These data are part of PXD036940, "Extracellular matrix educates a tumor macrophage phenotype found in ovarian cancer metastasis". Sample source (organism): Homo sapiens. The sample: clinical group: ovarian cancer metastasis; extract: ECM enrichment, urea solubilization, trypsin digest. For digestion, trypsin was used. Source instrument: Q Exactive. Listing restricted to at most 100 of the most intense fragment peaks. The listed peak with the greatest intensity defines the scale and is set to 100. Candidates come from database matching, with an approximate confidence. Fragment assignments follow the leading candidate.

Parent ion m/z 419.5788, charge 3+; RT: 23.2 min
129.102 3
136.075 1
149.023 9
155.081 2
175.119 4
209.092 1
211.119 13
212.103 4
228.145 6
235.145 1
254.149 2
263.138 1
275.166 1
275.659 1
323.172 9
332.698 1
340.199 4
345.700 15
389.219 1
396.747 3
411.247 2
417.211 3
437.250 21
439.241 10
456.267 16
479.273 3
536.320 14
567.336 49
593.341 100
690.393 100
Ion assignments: 175.119 is y1 +R; 437.250 is y3 +YV; 536.320 is y4 +V; 593.341 is y5 +G; 690.393 is y6 +P; 345.700 is y6^2; 228.145 is b2 +AR; 439.241 is b4 +PN; 567.336 is b5 +K; 332.698 is b6^2 +P; 211.119 is b2-17; 275.166 is b5-18^2; 275.659 is b5-17^2; 411.247 is a4; 155.081 is int PG; 212.103 is int PN; 235.145 is int VY-28; 254.149 is int PGV; 263.138 is int VY; 340.199 is int PNK; 417.211 is int PGVY; 136.075 is immonium Y
Peptide matches:
1) ARPNKPGVYVR (prob. 99%)
Modified residues: none
Molecular formula: C56H93N19O14
Calculated monoisotopic mass: 1255.7149 Da
Bond coverage: 7 of 10
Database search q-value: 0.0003
Specificity: one end was not made by the enzyme